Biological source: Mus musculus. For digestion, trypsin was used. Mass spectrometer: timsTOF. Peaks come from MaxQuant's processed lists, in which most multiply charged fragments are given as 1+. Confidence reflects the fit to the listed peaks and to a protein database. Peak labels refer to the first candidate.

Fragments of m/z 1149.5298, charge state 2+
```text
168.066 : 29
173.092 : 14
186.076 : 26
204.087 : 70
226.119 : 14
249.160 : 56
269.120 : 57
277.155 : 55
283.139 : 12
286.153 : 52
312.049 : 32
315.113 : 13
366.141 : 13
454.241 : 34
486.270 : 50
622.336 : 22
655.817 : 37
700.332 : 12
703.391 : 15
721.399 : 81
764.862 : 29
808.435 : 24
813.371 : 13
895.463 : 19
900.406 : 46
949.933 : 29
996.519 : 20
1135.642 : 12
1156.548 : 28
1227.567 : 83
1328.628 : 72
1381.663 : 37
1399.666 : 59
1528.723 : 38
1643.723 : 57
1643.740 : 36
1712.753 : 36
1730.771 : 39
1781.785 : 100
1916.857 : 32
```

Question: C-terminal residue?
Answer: The residue is serine (S).

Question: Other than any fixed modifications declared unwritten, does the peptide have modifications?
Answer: Yes, report carbamidomethylation on C11.

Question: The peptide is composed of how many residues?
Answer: 22 residues long.

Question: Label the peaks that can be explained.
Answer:
ion	m/z
AT internal	173.092
LY-CO internal	249.160
b2-NH3+	269.120
LY internal	277.155
b2+	286.153
b4+	454.241
b6+	622.336
b13-H2O++	655.817
b14++	700.332
b7-H2O+	703.391
b7+	721.399
b15++	764.862
b8+	808.435
b16-H2O++	813.371
b9+	895.463
b18-H2O++	900.406
b19-H2O++	949.933
b10+	996.519
b11+	1156.548
b12+	1227.567
b13+	1328.628
b14-H2O+	1381.663
b14+	1399.666
b15+	1528.723
b16+	1643.740
b17-H2O+	1712.753
b17+	1730.771
b19+	1916.857

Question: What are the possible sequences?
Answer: ERPAPAVSSTC[Carbamidomethyl]ATAEDSSVLYS (very strong, 99%)

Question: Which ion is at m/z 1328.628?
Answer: m/z 1328.628 is due to b13+, that is, the first 13 residues (ERPAPAVSSTCAT), charge 1+.

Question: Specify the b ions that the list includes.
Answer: b2, b4, b6, b7, b8, b9, b10, b11, b12, b13, b14, b15, b16, b17 and b19.

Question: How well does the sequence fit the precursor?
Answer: The theoretical value, m/z 1149.5314, yields a relative error of -1.4 ppm.